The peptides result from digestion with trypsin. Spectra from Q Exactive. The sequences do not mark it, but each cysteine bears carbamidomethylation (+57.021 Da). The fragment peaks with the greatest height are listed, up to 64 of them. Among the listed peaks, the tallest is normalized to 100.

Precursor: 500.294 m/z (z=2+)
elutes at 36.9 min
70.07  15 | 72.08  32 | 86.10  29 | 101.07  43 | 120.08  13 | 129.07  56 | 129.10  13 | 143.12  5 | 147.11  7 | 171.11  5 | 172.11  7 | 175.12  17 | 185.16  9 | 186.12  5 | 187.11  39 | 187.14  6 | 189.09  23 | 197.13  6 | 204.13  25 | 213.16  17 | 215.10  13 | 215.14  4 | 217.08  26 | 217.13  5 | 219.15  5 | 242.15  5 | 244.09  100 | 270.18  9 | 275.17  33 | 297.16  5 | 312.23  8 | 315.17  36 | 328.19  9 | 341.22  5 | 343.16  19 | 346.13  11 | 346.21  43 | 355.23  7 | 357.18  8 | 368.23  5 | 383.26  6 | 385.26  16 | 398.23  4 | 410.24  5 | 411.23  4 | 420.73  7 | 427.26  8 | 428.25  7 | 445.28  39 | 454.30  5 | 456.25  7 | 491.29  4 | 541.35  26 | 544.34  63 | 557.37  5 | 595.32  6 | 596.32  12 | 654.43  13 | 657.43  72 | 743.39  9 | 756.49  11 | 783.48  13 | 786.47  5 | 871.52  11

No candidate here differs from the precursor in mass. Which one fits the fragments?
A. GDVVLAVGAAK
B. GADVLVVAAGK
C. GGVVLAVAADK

GADVLVVAAGK, candidate B.

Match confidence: 0.99
Explained peaks: y1+ 147.11, y2+ 204.13, y3+ 275.17, y4+ 346.21, y5+ 445.28, y6+ 544.34, y7+ 657.43, y8+ 756.49, y9+ 871.52, b2+ 129.07, b3+ 244.09, b4+ 343.16, b5+ 456.25, y1-H2O+ 129.10, y2-H2O+ 186.12, y2-NH3+ 187.11, y5-NH3+ 428.25, y9-H2O++ 427.26, a2+ 101.07, a4+ 315.17, p-H2O++ 491.29, internal-VA-CO 143.12, internal-VA 171.11, internal-VL-CO 185.16, internal-VL 213.16, internal-DV 215.10, internal-VAA 242.15, internal-VVA 270.18, internal-VLV 312.23, internal-DVL 328.19, internal-VVAA 341.22, internal-LVVA 383.26, imm. V 72.08, imm. L/I 86.10